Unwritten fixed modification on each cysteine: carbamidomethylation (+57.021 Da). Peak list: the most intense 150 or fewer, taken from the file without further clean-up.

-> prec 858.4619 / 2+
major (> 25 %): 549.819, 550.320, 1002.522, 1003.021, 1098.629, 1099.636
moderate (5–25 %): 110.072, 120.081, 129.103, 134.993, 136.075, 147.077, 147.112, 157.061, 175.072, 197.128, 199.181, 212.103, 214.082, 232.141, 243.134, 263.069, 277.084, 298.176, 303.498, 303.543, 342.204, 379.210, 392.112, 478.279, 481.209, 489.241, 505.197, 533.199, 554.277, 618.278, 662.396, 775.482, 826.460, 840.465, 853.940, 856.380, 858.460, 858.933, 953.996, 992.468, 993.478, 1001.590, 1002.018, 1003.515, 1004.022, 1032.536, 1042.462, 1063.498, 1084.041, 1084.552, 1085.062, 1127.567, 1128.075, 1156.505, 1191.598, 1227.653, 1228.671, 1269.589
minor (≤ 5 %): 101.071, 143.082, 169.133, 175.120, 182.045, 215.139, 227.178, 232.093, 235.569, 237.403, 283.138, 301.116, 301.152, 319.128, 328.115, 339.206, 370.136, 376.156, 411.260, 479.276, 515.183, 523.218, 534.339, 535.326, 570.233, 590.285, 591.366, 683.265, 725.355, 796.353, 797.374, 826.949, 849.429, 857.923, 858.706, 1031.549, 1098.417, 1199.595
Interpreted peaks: 175.120 is y1, 232.141 is y2, 379.210 is y3, 478.279 is y4, 591.366 is y5, 662.396 is y6, 775.482 is y7, 1001.590 is y9, 1098.629 is y10, 549.819 is y10++, 1227.653 is y11, 227.178 is b2, 342.204 is b3, 489.241 is b4, 618.278 is b5, 199.181 is a2, 590.285 is a5, 826.460 is prec-CH4SO++, 858.460 is prec++, 376.156 is internal-LDM[Oxidation], 392.112 is internal-DM[Oxidation]E, 505.197 is internal-LDM[Oxidation]E, 120.081 is imm. F, 550.320 is y10++ isotope, 1099.636 is y10 isotope
Assignment: LLDM[Oxidation]EPPELAIVFGR [good]
Bonds covered: 12 of 14
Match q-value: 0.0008
Neutral mass: 1714.909 Da
Order not shown by the fragments: P7-E8

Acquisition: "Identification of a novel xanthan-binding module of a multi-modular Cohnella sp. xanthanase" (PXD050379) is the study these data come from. Sample organism: Cohnella sp. Enzyme used for proteolysis: trypsin. Fragmentation was carried out by HCD, with Q Exactive HF as the instrument.